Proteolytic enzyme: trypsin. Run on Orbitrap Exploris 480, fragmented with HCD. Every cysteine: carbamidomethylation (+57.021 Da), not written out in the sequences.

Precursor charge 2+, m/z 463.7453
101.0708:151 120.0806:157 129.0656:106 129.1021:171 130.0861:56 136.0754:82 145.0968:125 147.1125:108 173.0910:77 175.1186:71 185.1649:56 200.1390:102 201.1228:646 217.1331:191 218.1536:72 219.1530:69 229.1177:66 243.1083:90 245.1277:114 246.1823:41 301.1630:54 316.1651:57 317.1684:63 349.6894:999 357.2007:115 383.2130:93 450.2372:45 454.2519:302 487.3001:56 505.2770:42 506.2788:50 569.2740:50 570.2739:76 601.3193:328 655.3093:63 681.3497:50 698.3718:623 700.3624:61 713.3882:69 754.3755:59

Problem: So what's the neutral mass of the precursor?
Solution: From (m/z − 1.00728) × 2 we get 925.476 Da.

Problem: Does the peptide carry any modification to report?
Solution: Nope.

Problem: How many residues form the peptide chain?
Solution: 8 residues long.

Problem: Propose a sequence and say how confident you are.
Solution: DLPFAHAR (99%)

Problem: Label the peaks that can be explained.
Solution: 349.6894 y6^2, 201.1228 a2, 698.3718 y6, 601.3193 y5, 454.2519 y4, 217.1331 int(PF-CO), 120.0806 Imm-F, 245.1277 int(PF), 383.2130 y3, 175.1186 y1, 229.1177 b2, 316.1651 int(PFA), 301.1630 y5^2, 681.3497 y6-NH3

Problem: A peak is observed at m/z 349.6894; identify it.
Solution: m/z 349.6894: y6^2, the last 6 residues (PFAHAR), charge 2+.

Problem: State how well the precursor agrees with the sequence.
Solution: The error is -1.0 ppm, given a calculated m/z of 463.7458.

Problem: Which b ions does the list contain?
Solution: b2.